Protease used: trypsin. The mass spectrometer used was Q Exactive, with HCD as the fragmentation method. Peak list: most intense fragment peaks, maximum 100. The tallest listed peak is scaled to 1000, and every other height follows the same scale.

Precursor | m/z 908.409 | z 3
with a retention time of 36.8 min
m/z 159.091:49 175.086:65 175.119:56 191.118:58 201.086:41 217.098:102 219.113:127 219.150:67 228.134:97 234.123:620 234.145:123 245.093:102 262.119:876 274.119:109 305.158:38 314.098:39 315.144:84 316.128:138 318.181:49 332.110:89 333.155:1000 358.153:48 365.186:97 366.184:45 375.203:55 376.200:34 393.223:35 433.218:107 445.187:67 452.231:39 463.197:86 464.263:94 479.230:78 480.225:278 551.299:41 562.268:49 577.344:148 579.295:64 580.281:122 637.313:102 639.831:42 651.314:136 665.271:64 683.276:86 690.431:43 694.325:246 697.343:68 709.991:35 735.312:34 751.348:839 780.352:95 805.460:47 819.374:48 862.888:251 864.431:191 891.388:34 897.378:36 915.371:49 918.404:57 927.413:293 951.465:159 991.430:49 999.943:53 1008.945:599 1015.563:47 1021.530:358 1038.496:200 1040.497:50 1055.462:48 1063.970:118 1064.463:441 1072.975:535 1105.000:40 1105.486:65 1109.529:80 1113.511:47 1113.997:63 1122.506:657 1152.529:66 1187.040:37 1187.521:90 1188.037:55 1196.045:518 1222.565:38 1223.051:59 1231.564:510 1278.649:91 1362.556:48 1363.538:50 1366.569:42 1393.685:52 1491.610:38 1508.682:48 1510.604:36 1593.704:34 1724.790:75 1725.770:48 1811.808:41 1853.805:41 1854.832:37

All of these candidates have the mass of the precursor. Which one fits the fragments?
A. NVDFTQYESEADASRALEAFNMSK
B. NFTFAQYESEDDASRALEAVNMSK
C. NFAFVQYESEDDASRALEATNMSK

Final answer: C, NFAFVQYESEDDASRALEATNMSK. b and y ion matches: 4 for A, 5 for B and 25 for C.

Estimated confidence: near certain
Assignments:
234.15  y2
365.19  y3
479.23  y4
580.28  y5
651.31  y6
780.35  y7
1278.65  y12
639.83  y12 2+
1393.69  y13
697.34  y13 2+
1508.68  y14
819.37  y15 2+
1724.79  y16
862.89  y16 2+
1853.81  y17
927.41  y17 2+
1008.95  y18 2+
1072.98  y19 2+
1122.51  y20 2+
1196.05  y21 2+
1231.56  y22 2+
262.12  b2
333.16  b3
480.23  b4
579.30  b5
918.40  y17-H2O 2+
999.94  y18-H2O 2+
1064.46  y19-NH3 2+
1113.51  y20-H2O 2+
1187.04  y21-H2O 2+
1187.52  y21-NH3 2+
1222.57  y22-H2O 2+
1223.05  y22-NH3 2+
245.09  b2-NH3
315.14  b3-H2O
316.13  b3-NH3
463.20  b4-NH3
562.27  b5-NH3
1063.97  b19-NH3 2+
1114.00  b20-H2O 2+
234.12  a2
305.16  a3
452.23  a4
551.30  a5
191.12  internal FA-CO
201.09  internal EA
219.11  internal FA
228.13  internal VQ
314.10  internal SED-H2O
318.18  internal AFV
332.11  internal SED
366.18  internal FAF
375.20  internal FVQ